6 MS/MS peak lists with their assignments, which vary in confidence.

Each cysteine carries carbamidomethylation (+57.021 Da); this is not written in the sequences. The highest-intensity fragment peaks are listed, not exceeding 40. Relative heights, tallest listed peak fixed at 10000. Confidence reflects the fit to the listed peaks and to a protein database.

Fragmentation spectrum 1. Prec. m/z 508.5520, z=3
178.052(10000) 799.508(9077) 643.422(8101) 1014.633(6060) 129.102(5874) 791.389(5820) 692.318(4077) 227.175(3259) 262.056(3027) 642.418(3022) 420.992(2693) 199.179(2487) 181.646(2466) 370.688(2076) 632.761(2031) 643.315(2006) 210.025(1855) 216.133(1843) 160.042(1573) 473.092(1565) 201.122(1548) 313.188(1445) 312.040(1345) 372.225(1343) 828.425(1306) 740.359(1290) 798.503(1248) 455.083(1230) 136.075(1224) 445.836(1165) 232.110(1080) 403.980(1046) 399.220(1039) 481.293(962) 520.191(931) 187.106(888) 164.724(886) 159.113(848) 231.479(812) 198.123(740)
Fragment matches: none made
Shortlist: unknown

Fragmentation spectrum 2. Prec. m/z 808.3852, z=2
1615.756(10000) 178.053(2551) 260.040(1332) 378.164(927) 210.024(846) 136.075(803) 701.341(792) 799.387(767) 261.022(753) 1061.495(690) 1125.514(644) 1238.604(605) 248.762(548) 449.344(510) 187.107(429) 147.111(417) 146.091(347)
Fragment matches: y1 +K 147.11, y10 1125.51, y11 +L 1238.60, y12++ +Y 701.34, b3 +DVY 378.16, b9 1061.50, a2 187.11, precursor-H2O++ 799.39, precursor 1615.76, immonium Y 136.08
Shortlist: {"DVYLSPRDDGYSTK": 0.90}

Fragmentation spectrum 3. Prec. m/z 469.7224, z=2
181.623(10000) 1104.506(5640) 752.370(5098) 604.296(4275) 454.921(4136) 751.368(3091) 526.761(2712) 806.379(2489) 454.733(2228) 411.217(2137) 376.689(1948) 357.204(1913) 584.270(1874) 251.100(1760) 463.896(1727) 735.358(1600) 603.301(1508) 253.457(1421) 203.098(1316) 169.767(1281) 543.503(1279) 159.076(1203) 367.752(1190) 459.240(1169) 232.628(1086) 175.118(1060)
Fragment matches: none made
Shortlist: unknown

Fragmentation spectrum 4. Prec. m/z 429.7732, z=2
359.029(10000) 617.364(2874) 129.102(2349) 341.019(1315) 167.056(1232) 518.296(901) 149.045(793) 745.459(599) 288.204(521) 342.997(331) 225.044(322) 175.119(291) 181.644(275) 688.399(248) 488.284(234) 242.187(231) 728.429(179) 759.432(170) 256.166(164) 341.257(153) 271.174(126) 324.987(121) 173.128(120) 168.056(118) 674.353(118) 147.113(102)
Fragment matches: y1 +R 175.12, y2 +L 288.20, y4 +TE 518.30, y5 +V 617.36, y6 +K 745.46, b2 +LK 242.19, b3 +V 341.26, y2-NH3 271.17, y6-NH3 728.43
Shortlist: {"LKVTELR": 0.90}

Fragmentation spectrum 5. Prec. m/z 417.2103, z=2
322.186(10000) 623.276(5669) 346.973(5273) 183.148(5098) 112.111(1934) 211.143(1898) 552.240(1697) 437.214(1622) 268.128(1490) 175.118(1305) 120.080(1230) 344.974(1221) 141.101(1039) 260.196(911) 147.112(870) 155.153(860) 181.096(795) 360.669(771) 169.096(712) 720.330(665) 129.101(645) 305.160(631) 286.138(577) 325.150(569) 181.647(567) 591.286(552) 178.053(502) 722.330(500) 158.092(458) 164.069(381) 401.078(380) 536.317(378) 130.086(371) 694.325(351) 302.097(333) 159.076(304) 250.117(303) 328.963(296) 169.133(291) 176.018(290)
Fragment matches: none made
Shortlist: no reliable match

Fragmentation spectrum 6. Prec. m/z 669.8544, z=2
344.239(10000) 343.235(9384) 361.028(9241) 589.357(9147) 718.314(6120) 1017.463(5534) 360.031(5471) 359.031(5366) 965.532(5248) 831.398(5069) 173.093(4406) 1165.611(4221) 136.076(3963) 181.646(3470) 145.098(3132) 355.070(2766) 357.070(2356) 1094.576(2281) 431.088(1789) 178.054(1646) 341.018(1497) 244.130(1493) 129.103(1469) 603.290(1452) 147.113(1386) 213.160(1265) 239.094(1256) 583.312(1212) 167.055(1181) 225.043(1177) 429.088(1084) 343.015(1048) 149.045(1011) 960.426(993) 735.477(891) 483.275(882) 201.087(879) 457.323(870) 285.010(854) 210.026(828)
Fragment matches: none made
Shortlist: not identified

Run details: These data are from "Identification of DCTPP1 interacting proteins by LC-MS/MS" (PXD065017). Taxon: Homo sapiens. Anti-HA immunoprecipitation from cell lysates with Dynabeads A, SDS-PAGE, in-gel reduction, alkylation and trypsin digestion, C18 StageTip cleanup; nanoLC-MS/MS on Orbitrap, data-dependent HCD, label-free quantification with MaxQuant. enzyme=trypsin. The peptides were measured on Orbitrap Eclipse. These are deconvoluted peaks, so an ion of higher charge, the precursor included, can appear at its 1+ m/z.